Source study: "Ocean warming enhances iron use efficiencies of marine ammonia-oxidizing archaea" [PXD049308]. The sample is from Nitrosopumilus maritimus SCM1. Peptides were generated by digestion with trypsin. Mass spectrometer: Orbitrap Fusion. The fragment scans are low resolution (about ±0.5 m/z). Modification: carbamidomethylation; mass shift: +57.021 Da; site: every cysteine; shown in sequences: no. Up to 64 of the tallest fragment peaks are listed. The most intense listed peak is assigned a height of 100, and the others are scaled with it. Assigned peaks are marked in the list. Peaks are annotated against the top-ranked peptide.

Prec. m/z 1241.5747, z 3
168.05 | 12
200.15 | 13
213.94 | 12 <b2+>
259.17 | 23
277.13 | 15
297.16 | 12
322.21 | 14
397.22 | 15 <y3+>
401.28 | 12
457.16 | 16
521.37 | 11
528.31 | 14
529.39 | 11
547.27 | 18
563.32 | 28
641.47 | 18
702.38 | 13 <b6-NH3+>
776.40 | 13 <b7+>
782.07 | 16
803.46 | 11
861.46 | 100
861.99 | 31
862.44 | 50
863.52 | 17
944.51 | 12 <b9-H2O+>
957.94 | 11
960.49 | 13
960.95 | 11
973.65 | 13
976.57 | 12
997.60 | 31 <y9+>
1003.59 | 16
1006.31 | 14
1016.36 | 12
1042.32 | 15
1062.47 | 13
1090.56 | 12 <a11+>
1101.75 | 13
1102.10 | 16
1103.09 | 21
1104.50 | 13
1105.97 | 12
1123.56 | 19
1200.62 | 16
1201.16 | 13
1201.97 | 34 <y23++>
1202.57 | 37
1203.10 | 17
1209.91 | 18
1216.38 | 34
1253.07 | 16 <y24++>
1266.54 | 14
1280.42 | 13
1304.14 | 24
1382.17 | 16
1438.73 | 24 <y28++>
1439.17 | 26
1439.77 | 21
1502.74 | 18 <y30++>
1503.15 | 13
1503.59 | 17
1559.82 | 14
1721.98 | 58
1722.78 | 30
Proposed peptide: VNYNDLGADGVTTPVSDQEDAPSHSGVVSLDADSYK (60%)